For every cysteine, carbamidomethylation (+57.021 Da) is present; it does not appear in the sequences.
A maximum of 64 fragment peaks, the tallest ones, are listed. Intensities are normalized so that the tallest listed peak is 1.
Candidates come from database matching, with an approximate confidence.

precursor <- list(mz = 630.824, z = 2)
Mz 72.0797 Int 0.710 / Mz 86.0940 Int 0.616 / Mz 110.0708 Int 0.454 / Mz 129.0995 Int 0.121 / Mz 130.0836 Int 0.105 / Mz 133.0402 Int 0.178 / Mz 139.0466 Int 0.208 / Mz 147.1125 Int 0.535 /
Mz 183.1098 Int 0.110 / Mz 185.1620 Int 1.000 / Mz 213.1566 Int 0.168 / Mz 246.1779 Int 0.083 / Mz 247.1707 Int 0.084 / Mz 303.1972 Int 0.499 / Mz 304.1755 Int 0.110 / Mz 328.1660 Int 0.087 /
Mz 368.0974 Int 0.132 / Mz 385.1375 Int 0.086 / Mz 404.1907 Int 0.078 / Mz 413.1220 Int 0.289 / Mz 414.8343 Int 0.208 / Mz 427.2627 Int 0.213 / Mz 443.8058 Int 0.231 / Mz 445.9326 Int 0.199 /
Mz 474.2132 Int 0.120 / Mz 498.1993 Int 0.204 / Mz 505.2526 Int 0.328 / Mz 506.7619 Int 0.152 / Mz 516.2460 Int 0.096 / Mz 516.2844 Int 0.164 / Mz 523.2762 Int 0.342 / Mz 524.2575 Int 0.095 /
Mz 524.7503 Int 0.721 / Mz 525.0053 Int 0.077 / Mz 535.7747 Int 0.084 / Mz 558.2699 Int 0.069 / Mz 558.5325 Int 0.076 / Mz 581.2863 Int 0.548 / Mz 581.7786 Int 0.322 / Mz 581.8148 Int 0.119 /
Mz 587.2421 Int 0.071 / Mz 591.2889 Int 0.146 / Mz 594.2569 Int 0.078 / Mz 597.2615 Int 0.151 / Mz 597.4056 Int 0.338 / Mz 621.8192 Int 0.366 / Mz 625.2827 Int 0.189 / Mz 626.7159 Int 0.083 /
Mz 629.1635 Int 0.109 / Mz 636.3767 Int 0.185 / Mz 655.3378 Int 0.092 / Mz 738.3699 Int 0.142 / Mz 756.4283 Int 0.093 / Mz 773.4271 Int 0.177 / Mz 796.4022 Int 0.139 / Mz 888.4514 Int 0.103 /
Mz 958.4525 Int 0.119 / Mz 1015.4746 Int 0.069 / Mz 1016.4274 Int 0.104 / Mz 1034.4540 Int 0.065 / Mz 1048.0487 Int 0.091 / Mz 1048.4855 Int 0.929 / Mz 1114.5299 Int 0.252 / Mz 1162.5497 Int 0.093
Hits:
  VICDHLGYGVK | very high, 99%
Modifications: only the fixed ones; Chemical formula: C56H89N15O16S; Theoretical neutral mass: 1259.6332 Da; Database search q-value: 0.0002; Residues the ladder does not order: G7-Y8
Annotated peaks: 72.0797 [V immonium], 86.0940 [L/I immonium], 110.0708 [H immonium], 147.1125 [y1], 185.1620 [a2], 213.1566 [b2], 246.1779 [y2], 303.1972 [y3], 413.1220 [internal CDH], 524.7503 [y9++], 581.2863 [y10++], 621.8192 [parent-H2O++], 625.2827 [b5], 636.3767 [y6], 738.3699 [b6], 773.4271 [y7], 888.4514 [y8], 958.4525 [b8], 1015.4746 [b9], 1048.4855 [y9], 1114.5299 [b10]

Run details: The sample was sourced from Morus alba. Experimental condition: material: suspension culture cells; extract: total protein, phenol extraction, tryptic digest; time: 72 h. The enzyme used for digestion was trypsin. Run on 6550 iFunnel Q-TOF LC/MS, fragmented with CID.